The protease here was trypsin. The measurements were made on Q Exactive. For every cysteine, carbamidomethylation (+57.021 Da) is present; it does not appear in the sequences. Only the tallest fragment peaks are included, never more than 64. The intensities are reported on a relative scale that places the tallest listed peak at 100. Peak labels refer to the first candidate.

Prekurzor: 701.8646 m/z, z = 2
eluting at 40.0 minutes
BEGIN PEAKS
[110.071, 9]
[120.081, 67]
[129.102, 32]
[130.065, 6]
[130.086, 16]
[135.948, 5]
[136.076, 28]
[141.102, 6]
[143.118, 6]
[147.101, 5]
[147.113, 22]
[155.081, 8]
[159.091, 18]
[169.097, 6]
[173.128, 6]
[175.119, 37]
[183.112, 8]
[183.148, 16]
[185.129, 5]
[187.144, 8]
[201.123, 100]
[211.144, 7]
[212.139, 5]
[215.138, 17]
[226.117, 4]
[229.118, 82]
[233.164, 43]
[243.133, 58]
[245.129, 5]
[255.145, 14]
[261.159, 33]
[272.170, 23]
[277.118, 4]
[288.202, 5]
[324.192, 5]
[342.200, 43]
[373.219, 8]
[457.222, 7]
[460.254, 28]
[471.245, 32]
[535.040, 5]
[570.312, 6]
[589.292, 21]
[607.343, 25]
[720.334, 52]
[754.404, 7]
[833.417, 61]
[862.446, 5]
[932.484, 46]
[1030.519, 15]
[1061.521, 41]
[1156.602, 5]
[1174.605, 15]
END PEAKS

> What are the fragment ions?
y1 at 175.119; y2 at 272.170; y3 at 373.219; y4 at 460.254; y5 at 589.292; y6 at 720.334; y7 at 833.417; y8 at 932.484; y9 at 1061.521; y10 at 1174.605; b2 at 229.118; b3 at 342.200; b4 at 471.245; b5 at 570.312; b9 at 1030.519; y2-NH3 at 255.145; y10-H2O at 1156.602; b3-H2O at 324.192; a2 at 201.123; internal-LE-CO at 215.138; internal-LE at 243.133; internal-LM at 245.129

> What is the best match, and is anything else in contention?
DILEVLMESTPR 99%

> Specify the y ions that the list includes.
y1, y2, y3, y4, y5, y6, y7, y8, y9 and y10.

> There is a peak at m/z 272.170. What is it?
The ion y2 accounts for m/z 272.170: the last 2 residues (PR), charge 1+.

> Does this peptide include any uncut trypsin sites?
Missed cleavages: none.